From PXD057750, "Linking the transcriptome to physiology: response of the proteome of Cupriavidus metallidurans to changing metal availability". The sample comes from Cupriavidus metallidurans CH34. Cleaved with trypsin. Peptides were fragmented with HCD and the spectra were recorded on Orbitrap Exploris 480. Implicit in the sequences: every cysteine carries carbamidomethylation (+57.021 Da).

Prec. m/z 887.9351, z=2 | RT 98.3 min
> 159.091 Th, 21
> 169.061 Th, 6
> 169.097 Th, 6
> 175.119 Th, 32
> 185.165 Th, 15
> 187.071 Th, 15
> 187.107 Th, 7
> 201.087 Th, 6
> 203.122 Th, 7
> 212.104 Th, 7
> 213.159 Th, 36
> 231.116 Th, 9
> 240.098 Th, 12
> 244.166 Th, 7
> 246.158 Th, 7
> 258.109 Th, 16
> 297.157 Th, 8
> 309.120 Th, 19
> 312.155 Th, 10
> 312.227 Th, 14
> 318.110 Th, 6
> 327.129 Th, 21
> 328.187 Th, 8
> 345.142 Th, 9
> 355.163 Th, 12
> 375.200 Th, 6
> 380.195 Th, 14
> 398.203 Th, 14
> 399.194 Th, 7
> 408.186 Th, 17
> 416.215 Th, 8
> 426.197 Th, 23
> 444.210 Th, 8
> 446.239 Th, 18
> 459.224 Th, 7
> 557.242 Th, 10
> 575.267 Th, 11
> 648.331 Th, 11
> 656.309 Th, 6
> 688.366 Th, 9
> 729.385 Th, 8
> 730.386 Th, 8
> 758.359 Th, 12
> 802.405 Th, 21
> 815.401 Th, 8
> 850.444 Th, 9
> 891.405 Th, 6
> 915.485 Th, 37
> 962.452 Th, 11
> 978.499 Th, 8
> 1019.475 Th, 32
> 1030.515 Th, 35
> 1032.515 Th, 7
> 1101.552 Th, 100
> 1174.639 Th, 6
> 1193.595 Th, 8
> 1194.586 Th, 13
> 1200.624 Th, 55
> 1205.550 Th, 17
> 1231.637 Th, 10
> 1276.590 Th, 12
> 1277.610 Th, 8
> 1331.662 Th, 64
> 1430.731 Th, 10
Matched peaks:
175.119  y1
375.200  y3
446.239  y4
688.366  y6
802.405  y7
915.485  y8
1030.515  y9
1101.552  y10
1200.624  y11
1331.662  y12
1430.731  y13
187.071  b2
258.109  b3
345.142  b4
444.210  b5
169.061  b2-H2O
240.098  b3-H2O
327.129  b4-H2O
426.197  b5-H2O
557.242  b6-H2O
656.309  b7-H2O
416.215  a5
169.097  internal SV-H2O
187.107  internal SV
201.087  internal EA
203.122  internal VM-CO
231.116  internal VM
Interpretation: EGASVMVADLNLEAAER (confidence 0.99)
Modified residues: none; Molecular formula: C73H123N21O28S; Monoisotopic mass: 1773.8567 Da; Share of listed intensity explained: 56%; Protein: Alcohol dehydrogenase (tsaC, Q1LQL5); Residues: 29-45; Protein's organism: Cupriavidus metallidurans; Neutral mass: 1773.856 Da; Order not shown by the fragments: E1-G2, L12-E13, A15-E16